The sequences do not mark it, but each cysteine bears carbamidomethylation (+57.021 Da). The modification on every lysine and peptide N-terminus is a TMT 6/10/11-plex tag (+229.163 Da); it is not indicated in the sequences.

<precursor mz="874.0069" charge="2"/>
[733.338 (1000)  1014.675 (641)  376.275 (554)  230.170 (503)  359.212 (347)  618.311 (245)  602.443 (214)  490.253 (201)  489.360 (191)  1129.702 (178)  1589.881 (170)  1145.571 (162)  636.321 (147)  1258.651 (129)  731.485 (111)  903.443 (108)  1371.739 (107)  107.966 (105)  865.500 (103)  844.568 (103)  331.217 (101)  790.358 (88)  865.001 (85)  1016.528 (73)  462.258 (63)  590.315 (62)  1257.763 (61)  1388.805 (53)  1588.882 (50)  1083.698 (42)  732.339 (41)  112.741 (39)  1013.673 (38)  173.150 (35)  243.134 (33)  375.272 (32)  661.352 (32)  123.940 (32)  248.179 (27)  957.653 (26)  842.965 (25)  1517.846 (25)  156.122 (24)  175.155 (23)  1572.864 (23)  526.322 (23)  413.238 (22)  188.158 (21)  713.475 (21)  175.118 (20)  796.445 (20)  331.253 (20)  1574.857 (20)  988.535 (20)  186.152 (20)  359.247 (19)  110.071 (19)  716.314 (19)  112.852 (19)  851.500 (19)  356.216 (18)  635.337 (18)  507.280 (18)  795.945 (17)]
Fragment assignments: 230.170: intact tag; 243.134: internal LE; 331.217: a1; 356.216: internal ILE; 359.212: b1; 359.247: y1-17; 376.275: y1; 413.238: internal GILE; 462.258: a2; 489.360: y2; 490.253: b2; 590.315: a3; 602.443: y3; 618.311: b3; 713.475: y4-18; 716.314: b4-17; 731.485: y4; 733.338: b4; 790.358: b5; 844.568: y5; 865.001: precursor-18(2+); 865.500: precursor-17(2+); 903.443: b6; 957.653: y6; 988.535: a7; 1014.675: y7; 1016.528: b7; 1129.702: y8; 1145.571: b8; 1257.763: y9; 1258.651: b9; 1371.739: b10; 1388.805: y10
Rank 1: EMQDGILELIK
Reliability: 99%
Other contenders: none
PTMs: only the fixed ones
Chemical formula: C72[13C]8H137N15[15N]2O23S
Theoretical neutral mass: 1746.0003 Da
Precursor mass error: -0.6 ppm
Matched intensity: 83%
Bonds covered: 10 of 10
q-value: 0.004
From protein: Arginine kinase (Q9NH48)
Position in protein: 341-351
Precursor neutral mass: 1745.999 Da
Stretches of unproven order: none

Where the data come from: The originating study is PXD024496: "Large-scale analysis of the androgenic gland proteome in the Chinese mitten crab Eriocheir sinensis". The sample analysed here came from Eriocheir sinensis. Conditions of this sample: material: androgenic gland. The peptides result from digestion with trypsin. Setup: Q Exactive HF, HCD.